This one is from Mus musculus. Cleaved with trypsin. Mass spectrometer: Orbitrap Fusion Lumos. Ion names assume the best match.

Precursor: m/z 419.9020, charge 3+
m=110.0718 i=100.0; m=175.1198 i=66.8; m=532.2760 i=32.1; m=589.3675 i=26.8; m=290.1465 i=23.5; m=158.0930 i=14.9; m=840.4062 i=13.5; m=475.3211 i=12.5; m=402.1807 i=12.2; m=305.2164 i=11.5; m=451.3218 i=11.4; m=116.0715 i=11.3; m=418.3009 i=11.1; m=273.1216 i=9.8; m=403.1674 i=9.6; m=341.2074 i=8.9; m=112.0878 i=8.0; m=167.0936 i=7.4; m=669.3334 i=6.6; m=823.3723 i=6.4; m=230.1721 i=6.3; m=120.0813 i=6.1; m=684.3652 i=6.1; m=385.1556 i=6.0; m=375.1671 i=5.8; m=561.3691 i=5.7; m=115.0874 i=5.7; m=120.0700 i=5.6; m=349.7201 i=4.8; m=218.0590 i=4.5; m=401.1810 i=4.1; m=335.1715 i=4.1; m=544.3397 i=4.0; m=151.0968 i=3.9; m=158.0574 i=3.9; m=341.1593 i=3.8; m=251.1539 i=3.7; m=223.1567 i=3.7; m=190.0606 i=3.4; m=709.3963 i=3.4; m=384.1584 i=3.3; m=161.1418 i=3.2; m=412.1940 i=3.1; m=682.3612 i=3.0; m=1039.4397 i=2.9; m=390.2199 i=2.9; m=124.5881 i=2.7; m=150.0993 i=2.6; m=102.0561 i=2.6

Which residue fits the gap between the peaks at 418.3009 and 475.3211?
gap=57.0202; residue=glycine (G); residue mass=57.0215

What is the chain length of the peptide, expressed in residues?
8 residues in total.

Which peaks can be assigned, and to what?
Imm-H at 110.0718; y1 at 175.1198; y4 at 532.2760; b3 at 589.3675; y2 at 290.1465; y1-NH3 at 158.0930; y7 at 840.4062; b2 at 475.3211; whole tag at 305.2164; b1 at 418.3009; y2-NH3 at 273.1216; Imm-R-NH3 at 112.0878; y5 at 669.3334; y7-NH3 at 823.3723; a3 at 561.3691; y3-H2O at 401.1810; y5 2+ at 335.1715; int HL at 251.1539; int HL-CO at 223.1567; b4-NH3 at 709.3963; y7-NH3 2+ at 412.1940; Imm-E at 102.0561

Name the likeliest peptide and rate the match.
[TMTpro]-LGNHLEDR (confidence 0.99)

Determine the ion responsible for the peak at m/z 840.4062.
m/z 840.4062, ion y7, the last 7 residues (GNHLEDR), charge 1+.

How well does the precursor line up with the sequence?
The calculated m/z is 419.9005, so the error is +3.5 ppm.